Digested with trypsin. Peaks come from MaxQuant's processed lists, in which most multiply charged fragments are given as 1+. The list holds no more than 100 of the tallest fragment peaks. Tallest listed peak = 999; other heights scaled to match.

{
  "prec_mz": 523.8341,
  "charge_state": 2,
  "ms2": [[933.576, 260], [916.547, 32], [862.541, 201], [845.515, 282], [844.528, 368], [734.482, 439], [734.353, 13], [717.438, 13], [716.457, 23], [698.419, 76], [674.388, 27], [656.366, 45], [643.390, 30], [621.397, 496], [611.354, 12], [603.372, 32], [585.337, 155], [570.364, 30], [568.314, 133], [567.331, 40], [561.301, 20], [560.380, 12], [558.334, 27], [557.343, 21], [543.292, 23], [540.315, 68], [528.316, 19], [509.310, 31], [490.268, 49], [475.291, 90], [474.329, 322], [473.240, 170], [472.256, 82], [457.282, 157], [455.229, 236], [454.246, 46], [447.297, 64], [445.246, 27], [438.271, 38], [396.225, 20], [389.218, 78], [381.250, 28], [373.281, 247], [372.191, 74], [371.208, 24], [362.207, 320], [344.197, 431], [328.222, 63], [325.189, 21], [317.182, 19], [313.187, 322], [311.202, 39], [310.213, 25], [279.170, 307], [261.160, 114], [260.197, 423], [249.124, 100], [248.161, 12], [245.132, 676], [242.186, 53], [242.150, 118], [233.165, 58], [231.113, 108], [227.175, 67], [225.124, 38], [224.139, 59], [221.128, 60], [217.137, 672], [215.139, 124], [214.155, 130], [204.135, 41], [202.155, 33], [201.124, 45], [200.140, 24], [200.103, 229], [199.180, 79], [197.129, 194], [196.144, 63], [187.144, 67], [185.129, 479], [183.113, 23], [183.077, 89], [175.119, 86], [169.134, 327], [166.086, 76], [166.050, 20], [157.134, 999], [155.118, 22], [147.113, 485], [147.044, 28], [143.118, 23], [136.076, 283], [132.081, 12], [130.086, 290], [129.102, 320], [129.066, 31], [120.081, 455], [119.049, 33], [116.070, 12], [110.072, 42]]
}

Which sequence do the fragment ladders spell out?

The neutral mass of the precursor (m/z 523.8341, 2+) is 1045.654 Da.

y ladder, starting at 19.018 for water plus a proton, read from the C-terminus:
y1 147.113: +128.095 = K
y2 260.197: +113.084 = L/I
y3 373.281: +113.084 = L/I
y4 474.329: +101.048 = T
y5 621.397: +147.068 = F
y6 734.482: +113.085 = L/I
y7 862.541: +128.059 = Q
y8 933.576: +71.035 = A
Gap from the last y ion to MH+: 113.08 = L/I

b series, N-terminal end first, starting from the mass of a proton (1.007):
b2 185.129: +184.122 = a gap that could be A + L/I
b3 313.187: +128.058 = Q
b? 674.388: +361.201 = a gap (residues unknown)
The gap from the last b ion to the whole peptide (MH+, less water) is 354.26, which corresponds to a gap (residues unknown)

The matched sequence, LAQLFTLLK, has a theoretical mass of 1045.654 Da. Caveat: nothing in these steps tells L from I.

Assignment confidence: 99%
Peak annotations: 120.081 [imm F], 129.102 [y1-H2O], 130.086 [y1-NH3], 147.113 [y1], 157.134 [a2], 185.129 [b2], 187.144 [int(TL-CO)], 197.129 [int(TL-H2O)], 199.180 [int(LL-CO)], 200.103 [int(AQ)], 214.155 [int(QL-CO)], 215.139 [int(TL)], 221.128 [int(FT-CO)], 227.175 [int(LL)], 231.113 [int(FT-H2O)], 233.165 [int(LF-CO)], 242.150 [int(QL)], 242.186 [y2-H2O], 249.124 [int(FT)], 260.197 [y2], 261.160 [int(LF)], 310.213 [int(TLL-H2O)], 311.202 [y5²⁺], 313.187 [b3], 328.222 [int(TLL)], 344.197 [int(LFT-H2O)], 362.207 [int(LFT)], 373.281 [y3], 389.218 [int(QLF)], 474.329 [y4], 475.291 [int(LFTL)], 490.268 [int(QLFT)], 621.397 [y5], 674.388 [b6], 734.482 [y6], 844.528 [y7-H2O], 845.515 [y7-NH3], 862.541 [y7], 916.547 [y8-NH3], 933.576 [y8]